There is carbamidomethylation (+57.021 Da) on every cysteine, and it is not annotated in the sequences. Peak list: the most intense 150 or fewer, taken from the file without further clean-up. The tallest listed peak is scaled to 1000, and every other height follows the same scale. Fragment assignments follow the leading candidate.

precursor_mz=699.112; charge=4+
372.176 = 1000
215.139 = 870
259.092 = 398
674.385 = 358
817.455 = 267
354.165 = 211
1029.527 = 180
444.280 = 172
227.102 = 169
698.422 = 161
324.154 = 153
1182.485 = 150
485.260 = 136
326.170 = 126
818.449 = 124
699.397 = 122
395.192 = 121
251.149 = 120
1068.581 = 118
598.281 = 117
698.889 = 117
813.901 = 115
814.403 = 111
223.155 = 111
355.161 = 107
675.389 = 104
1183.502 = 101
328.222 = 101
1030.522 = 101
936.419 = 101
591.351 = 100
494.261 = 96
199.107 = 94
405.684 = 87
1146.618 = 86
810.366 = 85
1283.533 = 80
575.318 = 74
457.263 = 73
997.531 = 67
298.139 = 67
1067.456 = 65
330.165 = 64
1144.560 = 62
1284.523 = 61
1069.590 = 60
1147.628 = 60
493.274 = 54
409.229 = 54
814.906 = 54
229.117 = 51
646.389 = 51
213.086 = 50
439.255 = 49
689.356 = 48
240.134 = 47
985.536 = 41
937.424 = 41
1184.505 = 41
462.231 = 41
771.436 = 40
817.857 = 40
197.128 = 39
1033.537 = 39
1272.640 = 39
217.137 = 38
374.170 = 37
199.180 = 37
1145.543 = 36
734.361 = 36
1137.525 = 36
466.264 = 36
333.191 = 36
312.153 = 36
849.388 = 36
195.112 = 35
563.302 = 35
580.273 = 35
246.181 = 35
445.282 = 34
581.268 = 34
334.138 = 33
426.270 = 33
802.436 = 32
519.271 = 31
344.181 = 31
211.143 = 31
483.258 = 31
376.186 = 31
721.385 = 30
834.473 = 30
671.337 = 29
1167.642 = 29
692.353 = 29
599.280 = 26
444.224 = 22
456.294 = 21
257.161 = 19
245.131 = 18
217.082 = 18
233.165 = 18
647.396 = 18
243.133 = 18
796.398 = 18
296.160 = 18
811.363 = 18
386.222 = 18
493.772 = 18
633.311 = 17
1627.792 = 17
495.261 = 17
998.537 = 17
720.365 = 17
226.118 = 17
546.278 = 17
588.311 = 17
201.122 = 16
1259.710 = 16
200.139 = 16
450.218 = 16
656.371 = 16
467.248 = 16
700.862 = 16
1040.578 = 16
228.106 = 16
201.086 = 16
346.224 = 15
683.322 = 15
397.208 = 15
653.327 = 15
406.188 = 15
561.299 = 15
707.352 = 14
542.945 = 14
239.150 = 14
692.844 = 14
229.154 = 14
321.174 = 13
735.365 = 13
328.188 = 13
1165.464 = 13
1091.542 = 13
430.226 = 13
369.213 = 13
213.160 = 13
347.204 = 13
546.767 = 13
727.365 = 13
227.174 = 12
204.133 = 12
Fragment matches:
246.181 y2
444.280 y4
591.351 y5
817.455 y7
409.229 y7²⁺
1029.527 y9
1144.560 y10
1272.640 y11
700.862 y12²⁺
813.901 y14²⁺
542.945 y14³⁺
707.352 y19³⁺
200.139 b2
347.204 b3
462.231 b4
575.318 b5
674.385 b6
771.436 b7
386.222 b7²⁺
997.531 b9
1068.581 b10
1167.642 b11
229.154 y2-NH3
426.270 y4-H2O
692.353 y12-NH3²⁺
444.224 b4-H2O
656.371 b6-H2O
646.389 a6
1040.578 a10
298.139 internal-PEA
324.154 internal-PPE
326.170 internal-VPE
328.188 internal-DLV
334.138 internal-AFD
355.161 internal-PEQ
374.170 internal-PEF
376.186 internal-FDL
395.192 internal-PPEA
397.208 internal-PEAV
483.258 internal-PEQK
494.261 internal-PPEAV
598.281 internal-PEQKD
671.337 internal-PEFPTV
445.282 y4 isotope
495.261 internal-PPEAV isotope
599.280 internal-PEQKD isotope
647.396 a6 isotope
675.389 b6 isotope
814.403 y14²⁺ isotope
814.906 y14²⁺ 2nd isotope
998.537 b9 isotope
1030.522 y9 isotope
1069.590 b10 isotope
Top hit: KAFDLVPPEAVPEQKDPDPEFPTVK (prob. 99%)
PTMs: none
Molecular formula: C129H197N29O40
Calculated monoisotopic mass: 2792.4273 Da
Cleavages seen: 17 of 24
Protein: Phosphopentomutase (PGM2, Q96G03)
Location: 268-292
Taxon: Homo sapiens

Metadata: Taxon: Homo sapiens. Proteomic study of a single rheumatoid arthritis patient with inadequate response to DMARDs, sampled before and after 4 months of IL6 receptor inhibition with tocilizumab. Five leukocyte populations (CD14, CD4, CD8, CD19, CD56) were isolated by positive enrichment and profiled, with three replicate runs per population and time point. Sample details: clinical group: rheumatoid arthritis; material: CD14+ monocytes; treatment: tocilizumab; time: 4 months; method: LC-MS/MS Q Exactive. Method used for fragmentation: HCD.